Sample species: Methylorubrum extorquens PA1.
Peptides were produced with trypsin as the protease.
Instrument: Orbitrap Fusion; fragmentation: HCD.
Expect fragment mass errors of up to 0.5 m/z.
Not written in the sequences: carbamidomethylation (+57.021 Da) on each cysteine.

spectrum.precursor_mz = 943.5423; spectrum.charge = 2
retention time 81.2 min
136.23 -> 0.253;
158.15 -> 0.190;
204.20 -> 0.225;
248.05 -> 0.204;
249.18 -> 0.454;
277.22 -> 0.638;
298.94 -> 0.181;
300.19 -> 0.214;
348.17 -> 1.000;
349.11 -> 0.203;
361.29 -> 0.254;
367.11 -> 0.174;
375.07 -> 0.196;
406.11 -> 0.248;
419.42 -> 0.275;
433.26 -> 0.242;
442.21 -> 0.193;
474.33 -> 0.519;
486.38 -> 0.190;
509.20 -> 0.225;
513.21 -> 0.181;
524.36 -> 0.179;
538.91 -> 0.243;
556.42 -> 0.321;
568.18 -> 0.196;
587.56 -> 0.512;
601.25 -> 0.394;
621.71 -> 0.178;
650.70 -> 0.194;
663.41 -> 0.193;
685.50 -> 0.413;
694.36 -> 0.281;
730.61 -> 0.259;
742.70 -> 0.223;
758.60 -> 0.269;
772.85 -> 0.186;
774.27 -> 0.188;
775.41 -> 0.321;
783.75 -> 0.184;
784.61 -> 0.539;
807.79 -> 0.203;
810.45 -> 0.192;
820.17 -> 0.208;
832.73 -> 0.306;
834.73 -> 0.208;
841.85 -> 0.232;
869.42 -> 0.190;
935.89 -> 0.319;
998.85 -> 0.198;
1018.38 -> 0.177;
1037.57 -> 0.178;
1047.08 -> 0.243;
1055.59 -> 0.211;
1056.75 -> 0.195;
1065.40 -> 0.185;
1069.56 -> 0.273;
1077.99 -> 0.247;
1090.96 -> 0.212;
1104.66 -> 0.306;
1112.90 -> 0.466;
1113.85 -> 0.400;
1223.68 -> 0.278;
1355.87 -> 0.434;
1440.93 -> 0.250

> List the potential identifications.
YLALANQGGTNPVILLTK, probability 99%

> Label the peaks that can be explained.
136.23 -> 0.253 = ?;
158.15 -> 0.190 = ?;
204.20 -> 0.225 = ?;
248.05 -> 0.204 = y2;
249.18 -> 0.454 = a2;
277.22 -> 0.638 = b2;
298.94 -> 0.181 = ?;
300.19 -> 0.214 = ?;
348.17 -> 1.000 = b3;
349.11 -> 0.203 = ?;
361.29 -> 0.254 = y3;
367.11 -> 0.174 = ?;
375.07 -> 0.196 = ?;
406.11 -> 0.248 = ?;
419.42 -> 0.275 = ?;
433.26 -> 0.242 = a4;
442.21 -> 0.193 = ?;
474.33 -> 0.519 = y4;
486.38 -> 0.190 = ?;
509.20 -> 0.225 = ?;
513.21 -> 0.181 = ?;
524.36 -> 0.179 = ?;
538.91 -> 0.243 = ?;
556.42 -> 0.321 = ?;
568.18 -> 0.196 = ?;
587.56 -> 0.512 = y5;
601.25 -> 0.394 = ?;
621.71 -> 0.178 = ?;
650.70 -> 0.194 = ?;
663.41 -> 0.193 = ?;
685.50 -> 0.413 = ?;
694.36 -> 0.281 = ?;
730.61 -> 0.259 = ?;
742.70 -> 0.223 = ?;
758.60 -> 0.269 = ?;
772.85 -> 0.186 = ?;
774.27 -> 0.188 = b7;
775.41 -> 0.321 = ?;
783.75 -> 0.184 = y7;
784.61 -> 0.539 = ?;
807.79 -> 0.203 = ?;
810.45 -> 0.192 = ?;
820.17 -> 0.208 = ?;
832.73 -> 0.306 = ?;
834.73 -> 0.208 = ?;
841.85 -> 0.232 = ?;
869.42 -> 0.190 = ?;
935.89 -> 0.319 = ?;
998.85 -> 0.198 = y9;
1018.38 -> 0.177 = ?;
1037.57 -> 0.178 = ?;
1047.08 -> 0.243 = ?;
1055.59 -> 0.211 = y10;
1056.75 -> 0.195 = ?;
1065.40 -> 0.185 = ?;
1069.56 -> 0.273 = ?;
1077.99 -> 0.247 = ?;
1090.96 -> 0.212 = ?;
1104.66 -> 0.306 = ?;
1112.90 -> 0.466 = y11;
1113.85 -> 0.400 = y11 isotope;
1223.68 -> 0.278 = y12-NH3;
1355.87 -> 0.434 = ?;
1440.93 -> 0.250 = ?

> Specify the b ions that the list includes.
b2, b3 and b7.

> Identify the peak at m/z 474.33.
m/z 474.33 is labelled y4, which refers to the last 4 residues (LLTK), charge 1+.

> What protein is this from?
Small ribosomal subunit biogenesis GTPase RsgA (rsgA, A0AAX3WJV6), residues 135 to 152; it is shared, with other genes numbering 1.